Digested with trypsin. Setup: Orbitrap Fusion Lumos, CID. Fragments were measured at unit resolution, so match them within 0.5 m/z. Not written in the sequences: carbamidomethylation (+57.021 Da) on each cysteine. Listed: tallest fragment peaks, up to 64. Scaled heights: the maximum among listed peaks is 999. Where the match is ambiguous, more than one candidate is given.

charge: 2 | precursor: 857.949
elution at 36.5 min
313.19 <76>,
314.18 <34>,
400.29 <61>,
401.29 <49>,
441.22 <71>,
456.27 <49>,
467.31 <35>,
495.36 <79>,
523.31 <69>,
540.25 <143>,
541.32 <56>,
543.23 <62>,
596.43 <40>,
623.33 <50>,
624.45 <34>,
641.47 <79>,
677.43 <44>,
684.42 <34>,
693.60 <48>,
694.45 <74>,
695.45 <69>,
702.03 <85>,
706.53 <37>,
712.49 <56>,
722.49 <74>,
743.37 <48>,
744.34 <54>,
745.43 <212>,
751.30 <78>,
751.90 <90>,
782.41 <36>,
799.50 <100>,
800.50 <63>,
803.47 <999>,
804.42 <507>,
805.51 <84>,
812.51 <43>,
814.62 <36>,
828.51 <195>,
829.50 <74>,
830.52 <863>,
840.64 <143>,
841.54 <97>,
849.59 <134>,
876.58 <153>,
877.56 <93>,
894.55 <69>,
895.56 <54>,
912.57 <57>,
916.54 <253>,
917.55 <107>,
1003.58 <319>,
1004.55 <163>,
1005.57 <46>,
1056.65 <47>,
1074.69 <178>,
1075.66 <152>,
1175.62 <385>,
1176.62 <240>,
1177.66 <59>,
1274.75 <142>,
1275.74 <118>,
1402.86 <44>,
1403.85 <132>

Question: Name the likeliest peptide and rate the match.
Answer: NVVQVTASLPYSHSGR
Assignment confidence: 99%

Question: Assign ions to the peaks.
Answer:
- y4+, 456.27
- y5+, 543.23
- y6+, 706.53
- y7+, 803.47
- y8+, 916.54
- y9+, 1003.58
- y10+, 1074.69
- y11+, 1175.62
- y12+, 1274.75
- y13+, 1402.86
- y13++, 702.03
- b3+, 313.19
- b4+, 441.22
- b5+, 540.25
- b6+, 641.47
- b7+, 712.49
- b8+, 799.50
- b9+, 912.57
- y10-H2O+, 1056.65
- b5-NH3+, 523.31
- b6-H2O+, 623.33
- b7-H2O+, 694.45
- b8-NH3+, 782.41
- b9-H2O+, 894.55
- a7+, 684.42
- b5+ isotope, 541.32
- b8+ isotope, 800.50
- y7+ isotope, 804.42
- y8+ isotope, 917.55
- y9+ isotope, 1004.55
- y10+ isotope, 1075.66
- y11+ isotope, 1176.62
- y12+ isotope, 1275.74

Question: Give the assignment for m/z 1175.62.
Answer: The peak at m/z 1175.62 comes from y11+, that is, the last 11 residues (TASLPYSHSGR), charge 1+.

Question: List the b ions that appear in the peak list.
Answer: b3, b4, b5, b6, b7, b8 and b9.

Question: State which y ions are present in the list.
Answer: y4, y5, y6, y7, y8, y9, y10, y11, y12 and y13.